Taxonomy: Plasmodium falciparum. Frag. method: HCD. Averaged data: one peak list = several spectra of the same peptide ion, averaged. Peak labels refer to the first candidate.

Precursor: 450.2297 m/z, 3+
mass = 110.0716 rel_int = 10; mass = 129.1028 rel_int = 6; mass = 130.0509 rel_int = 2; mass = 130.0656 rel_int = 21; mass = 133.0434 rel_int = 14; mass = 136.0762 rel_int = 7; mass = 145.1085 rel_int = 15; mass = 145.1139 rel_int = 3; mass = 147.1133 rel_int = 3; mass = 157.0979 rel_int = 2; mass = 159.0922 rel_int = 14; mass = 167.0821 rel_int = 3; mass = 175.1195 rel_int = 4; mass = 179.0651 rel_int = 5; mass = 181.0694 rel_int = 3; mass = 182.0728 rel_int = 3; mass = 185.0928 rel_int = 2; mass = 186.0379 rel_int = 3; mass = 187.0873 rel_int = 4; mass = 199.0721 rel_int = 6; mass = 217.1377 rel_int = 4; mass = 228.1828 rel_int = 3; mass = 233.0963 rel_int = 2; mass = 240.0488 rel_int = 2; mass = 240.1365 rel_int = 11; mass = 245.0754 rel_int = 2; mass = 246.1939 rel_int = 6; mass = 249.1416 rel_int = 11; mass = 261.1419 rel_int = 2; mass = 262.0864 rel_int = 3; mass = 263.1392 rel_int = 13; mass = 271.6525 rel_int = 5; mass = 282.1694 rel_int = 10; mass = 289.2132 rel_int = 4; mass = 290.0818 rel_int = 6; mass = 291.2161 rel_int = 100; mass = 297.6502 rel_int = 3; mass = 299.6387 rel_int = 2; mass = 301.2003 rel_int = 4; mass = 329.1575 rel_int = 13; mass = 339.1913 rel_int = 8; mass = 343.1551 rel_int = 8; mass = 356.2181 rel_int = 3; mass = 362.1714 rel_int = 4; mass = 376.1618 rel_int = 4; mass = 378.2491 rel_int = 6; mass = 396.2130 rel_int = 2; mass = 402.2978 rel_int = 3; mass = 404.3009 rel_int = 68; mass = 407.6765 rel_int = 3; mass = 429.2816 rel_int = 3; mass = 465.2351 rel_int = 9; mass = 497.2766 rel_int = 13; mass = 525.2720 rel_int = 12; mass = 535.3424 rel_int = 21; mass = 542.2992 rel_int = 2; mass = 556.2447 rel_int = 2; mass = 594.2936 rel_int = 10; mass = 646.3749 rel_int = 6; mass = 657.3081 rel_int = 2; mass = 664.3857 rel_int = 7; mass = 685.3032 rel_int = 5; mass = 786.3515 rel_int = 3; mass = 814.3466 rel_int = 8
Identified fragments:
m/z 291.22: y1
m/z 404.30: y2
m/z 535.34: y3
m/z 664.39: y4
m/z 282.17: b1
m/z 339.19: b2
m/z 525.27: b3
m/z 263.14: b3 2+
m/z 685.30: b4
m/z 343.16: b4 2+
m/z 814.35: b5
m/z 407.68: b5 2+
m/z 646.37: y4-H2O
m/z 497.28: a3
m/z 657.31: a4
m/z 786.35: a5
m/z 262.09: internal C[+57.0215]E-CO
m/z 290.08: internal C[+57.0215]E
m/z 110.07: Imm-H
m/z 133.04: Imm-C(cam)
m/z 159.09: Imm-W
m/z 145.11: intact tag
Interpretation: [+144.1021]-HGWC[+57.0215]EMLK[+144.1021] (prob. 0.99)
Theoretical neutral mass: 1347.6671 Da; Share of listed intensity explained: 64%; Backbone bonds with an ion: 7 of 7